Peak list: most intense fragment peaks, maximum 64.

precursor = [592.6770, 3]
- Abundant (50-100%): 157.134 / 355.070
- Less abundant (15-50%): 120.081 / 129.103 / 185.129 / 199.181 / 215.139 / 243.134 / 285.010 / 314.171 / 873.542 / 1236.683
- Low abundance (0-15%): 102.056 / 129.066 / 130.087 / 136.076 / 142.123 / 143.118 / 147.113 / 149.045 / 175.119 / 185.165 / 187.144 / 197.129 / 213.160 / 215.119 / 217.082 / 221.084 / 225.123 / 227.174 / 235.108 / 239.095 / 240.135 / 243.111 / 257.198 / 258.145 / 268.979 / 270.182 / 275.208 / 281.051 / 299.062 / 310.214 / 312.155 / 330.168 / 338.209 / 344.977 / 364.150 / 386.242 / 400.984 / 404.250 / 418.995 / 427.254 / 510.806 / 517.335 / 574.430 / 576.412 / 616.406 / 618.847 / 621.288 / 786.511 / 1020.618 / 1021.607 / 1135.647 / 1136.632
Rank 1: ALEIITDFSGIVLEKK - almost certain, 99%
Formula: C82H138N18O25
Mass error: +0.6 ppm
Explained intensity: 72%
Bonds covered: 13 of 15
Source protein: General transcription factor 3C polypeptide 3 (GTF3C3, Q9Y5Q9)
Organism: Homo sapiens
Ions assigned:
102.056,imm(E)
120.081,imm(F)
129.103,y1-H2O
130.087,y1-NH3
147.113,y1
157.134,a2
185.129,b2
185.165,internal IV-CO
187.144,internal IT-CO
197.129,internal IT-H2O
199.181,internal II-CO
213.160,internal IV
215.139,internal IT
217.082,internal TD
225.123,internal LE-H2O
227.174,internal II
235.108,internal FS
240.135,internal EK-H2O
243.134,internal LE
257.198,y2-H2O
258.145,internal EK
270.182,internal GIV
275.208,y2
312.155,internal ITD-H2O
314.171,b3
330.168,internal ITD
364.150,internal TDF
386.242,y3-H2O
404.250,y3
427.254,b4
510.806,y9²⁺
517.335,y4
616.406,y5
618.847,y11²⁺
786.511,y7
873.542,y8
1020.618,y9
1135.647,y10
1236.683,y11

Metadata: Material from Homo sapiens was analysed. Sample conditions: strain: primary human umbilical vein endothelial cells (HUVEC); material: cells; extract: nuclear protein fraction; treatment: untreated control; method: Q Exactive, data-dependent label-free. The proteins underwent trypsin digestion. Peptide fragmentation: HCD.